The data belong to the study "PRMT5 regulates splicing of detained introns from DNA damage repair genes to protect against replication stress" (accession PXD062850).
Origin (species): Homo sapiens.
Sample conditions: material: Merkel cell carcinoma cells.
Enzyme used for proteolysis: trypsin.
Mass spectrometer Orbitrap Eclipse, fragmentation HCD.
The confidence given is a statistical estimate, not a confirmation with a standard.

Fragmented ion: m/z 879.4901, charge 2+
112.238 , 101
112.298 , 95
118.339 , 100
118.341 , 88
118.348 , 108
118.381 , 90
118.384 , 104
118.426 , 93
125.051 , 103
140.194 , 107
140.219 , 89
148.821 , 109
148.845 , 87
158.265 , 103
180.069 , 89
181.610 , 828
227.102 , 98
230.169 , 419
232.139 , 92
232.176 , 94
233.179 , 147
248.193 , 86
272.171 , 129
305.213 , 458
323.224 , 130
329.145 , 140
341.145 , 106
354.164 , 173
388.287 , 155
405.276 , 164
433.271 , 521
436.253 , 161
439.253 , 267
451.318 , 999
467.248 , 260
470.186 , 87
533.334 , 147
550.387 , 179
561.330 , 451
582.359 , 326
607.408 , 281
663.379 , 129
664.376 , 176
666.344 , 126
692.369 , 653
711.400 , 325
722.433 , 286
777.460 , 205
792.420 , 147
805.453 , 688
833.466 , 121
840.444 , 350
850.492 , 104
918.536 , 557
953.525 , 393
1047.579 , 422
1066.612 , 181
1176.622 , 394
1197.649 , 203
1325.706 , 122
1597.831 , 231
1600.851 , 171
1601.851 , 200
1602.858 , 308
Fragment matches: 451.318 y1 +K[+304.2071]; 582.359 y2 +M; 711.400 y3 +E; 840.444 y4 +E; 953.525 y5 +L; 1066.612 y6 +I; 1197.649 y7 +M; 1325.706 y8 +Q; 433.271 b1 +[+304.2071]-Q; 561.330 b2 +Q; 692.369 b3 +M; 805.453 b4 +I; 918.536 b5 +L; 1047.579 b6 +E; 1176.622 b7 +E; 405.276 a1; 533.334 a2; 664.376 a3; 777.460 a4; 305.213 cleaved tag
Interpretation: [+304.2071]-QQMILEEMK[+304.2071] (very strong)
Monoisotopic mass: 1756.9713 Da
Error: -3.2 ppm
Matched intensity: 52%
Bond coverage: 8 of 8
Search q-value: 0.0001
Protein: Bromodomain adjacent to zinc finger domain protein 2A (BAZ2A, Q9UIF9)
Position in protein: 813-821
Species: Homo sapiens